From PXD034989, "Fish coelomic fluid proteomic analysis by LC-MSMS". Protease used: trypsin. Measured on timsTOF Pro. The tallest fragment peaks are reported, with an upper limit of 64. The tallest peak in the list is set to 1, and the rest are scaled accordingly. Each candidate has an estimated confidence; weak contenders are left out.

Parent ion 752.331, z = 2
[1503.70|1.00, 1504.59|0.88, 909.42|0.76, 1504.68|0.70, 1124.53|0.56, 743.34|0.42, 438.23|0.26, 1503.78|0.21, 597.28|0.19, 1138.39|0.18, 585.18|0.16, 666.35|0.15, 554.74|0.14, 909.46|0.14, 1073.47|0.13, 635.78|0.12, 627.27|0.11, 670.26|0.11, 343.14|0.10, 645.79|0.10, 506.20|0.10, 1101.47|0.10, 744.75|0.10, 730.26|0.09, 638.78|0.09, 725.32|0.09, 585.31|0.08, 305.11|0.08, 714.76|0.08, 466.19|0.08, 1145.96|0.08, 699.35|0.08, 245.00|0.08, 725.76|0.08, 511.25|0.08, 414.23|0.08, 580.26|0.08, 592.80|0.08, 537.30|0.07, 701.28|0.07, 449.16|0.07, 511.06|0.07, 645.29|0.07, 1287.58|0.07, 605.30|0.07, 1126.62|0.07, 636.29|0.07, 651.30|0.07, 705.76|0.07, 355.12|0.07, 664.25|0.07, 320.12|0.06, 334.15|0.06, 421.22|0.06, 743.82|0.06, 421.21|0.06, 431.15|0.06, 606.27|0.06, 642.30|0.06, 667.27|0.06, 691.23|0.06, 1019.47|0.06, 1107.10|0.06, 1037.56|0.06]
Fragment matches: 421.21 y(3)-NH3, 438.23 y(3), 449.16 b(4)-H2O, 537.30 y(4), 635.78 y(10)-NH3^2, 666.35 y(5), 743.34 parent-H2O^2, 743.82 parent-NH3^2, 909.42 y(7), 1019.47 y(8)-H2O, 1124.53 y(9), 1287.58 y(10)
Top hit: ESYSQNEEVQYK - very high, 99%
Mods: none
From protein: Complement factor H (A0A8C9YDB2)
Measured neutral mass: 1502.647 Da